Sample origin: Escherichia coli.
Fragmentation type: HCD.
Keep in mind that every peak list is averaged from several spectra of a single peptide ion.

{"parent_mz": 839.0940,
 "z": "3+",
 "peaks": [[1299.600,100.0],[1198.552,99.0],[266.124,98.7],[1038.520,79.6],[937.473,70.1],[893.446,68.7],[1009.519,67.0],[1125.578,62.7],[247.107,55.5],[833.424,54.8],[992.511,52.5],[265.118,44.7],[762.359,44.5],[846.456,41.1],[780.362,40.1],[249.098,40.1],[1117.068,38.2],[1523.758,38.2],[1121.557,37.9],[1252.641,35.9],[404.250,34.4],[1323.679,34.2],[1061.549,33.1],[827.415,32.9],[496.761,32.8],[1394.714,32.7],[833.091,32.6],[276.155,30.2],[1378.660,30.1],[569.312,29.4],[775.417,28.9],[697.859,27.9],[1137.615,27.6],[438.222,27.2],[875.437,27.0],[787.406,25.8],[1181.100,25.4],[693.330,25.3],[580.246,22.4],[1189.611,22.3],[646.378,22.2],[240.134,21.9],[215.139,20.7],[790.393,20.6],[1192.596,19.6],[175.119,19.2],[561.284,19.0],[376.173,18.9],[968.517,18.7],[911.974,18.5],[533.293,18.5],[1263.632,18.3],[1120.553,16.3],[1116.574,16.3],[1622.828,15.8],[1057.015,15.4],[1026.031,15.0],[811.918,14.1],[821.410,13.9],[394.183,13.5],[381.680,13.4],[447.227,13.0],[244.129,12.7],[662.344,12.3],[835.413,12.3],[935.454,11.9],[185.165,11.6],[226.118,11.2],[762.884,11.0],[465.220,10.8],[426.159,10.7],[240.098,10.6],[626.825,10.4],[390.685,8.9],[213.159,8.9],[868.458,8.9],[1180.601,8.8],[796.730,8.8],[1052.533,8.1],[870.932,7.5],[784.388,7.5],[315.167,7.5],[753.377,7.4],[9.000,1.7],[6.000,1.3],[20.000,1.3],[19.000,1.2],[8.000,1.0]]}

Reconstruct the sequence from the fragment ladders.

The precursor has m/z 839.0940 and charge 3+, which gives a neutral mass of 2514.260 Da.

y series (read from the C-terminus; start 19.018, water plus a proton):
y2 276.155: +257.137 = maybe E + K, or R + T; order not shown
y3 404.250: +128.095 = K
y4 533.293: +129.043 = E
y5 646.378: +113.085 = L/I
y6 775.417: +129.039 = E
y7 846.456: +71.039 = A
y8 1009.519: +163.063 = Y
y9 1137.615: +128.096 = K
y10 1252.641: +115.026 = D
y11 1323.679: +71.038 = A
y12 1394.714: +71.035 = A
y13 1523.758: +129.044 = E
y14 1622.828: +99.070 = V
From the final y ion to the full peptide (MH+): 892.44 = residues left unassigned

b series, read from the N-terminus, beginning at a proton (1.007):
b2 266.124: +265.117 = maybe H + Q; order not shown
b3 394.183: +128.059 = Q
b4 465.220: +71.037 = A
b5 580.246: +115.026 = D
b6 693.330: +113.084 = L/I
b7 780.362: +87.032 = S
b8 893.446: +113.084 = L/I
b9 992.511: +99.065 = V
b10 1121.557: +129.046 = E
b11 1192.596: +71.039 = A
b12 1263.632: +71.036 = A
b13 1378.660: +115.028 = D

Sequence with mass gaps: [265.117 Da]QADLSLVEAADKYAELEK[257.137 Da]. Any L could be I.

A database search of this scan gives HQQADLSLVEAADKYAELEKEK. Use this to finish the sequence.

Gap 265.117 -> HQ (265.117)
Gap 257.137 -> EK (257.138)
Calculated mass 2514.260 Da; observed 2514.260 Da.

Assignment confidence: 99%
Peaks accounted for:
- 185.165: LV-CO internal
- 213.159: LV internal
- 244.129: DK internal
- 249.098: b2-NH3
- 266.124: b2
- 276.155: y2
- 315.167: ADK internal
- 376.173: b3-H2O
- 381.680: b7-H2O++
- 390.685: b7++
- 394.183: b3
- 404.250: y3
- 438.222: b8-H2O++
- 447.227: b8++
- 465.220: b4
- 496.761: b9++
- 533.293: y4
- 561.284: b10++
- 569.312: y9++
- 580.246: b5
- 626.825: y10++
- 646.378: y5
- 662.344: y11++
- 693.330: b6
- 697.859: y12++
- 753.377: y13-H2O++
- 775.417: y6
- 780.362: b7
- 811.918: y14++
- 833.091: precursor-H2O+++
- 833.424: precursor-NH3+++
- 835.413: b15++
- 846.456: y7
- 868.458: y15++
- 870.932: b16++
- 875.437: b8-H2O
- 893.446: b8
- 911.974: y16++
- 935.454: b17++
- 968.517: y17++
- 992.511: b9
- 1009.519: y8
- 1026.031: y18++
- 1061.549: y19++
- 1116.574: y20-H2O++
- 1117.068: y20-NH3++
- 1120.553: b20++
- 1121.557: b10
- 1125.578: y20++
- 1137.615: y9
- 1180.601: y21-H2O++
- 1181.100: y21-NH3++
- 1189.611: y21++
- 1192.596: b11
- 1252.641: y10
- 1263.632: b12
- 1323.679: y11
- 1378.660: b13
- 1394.714: y12
- 1523.758: y13
- 1622.828: y14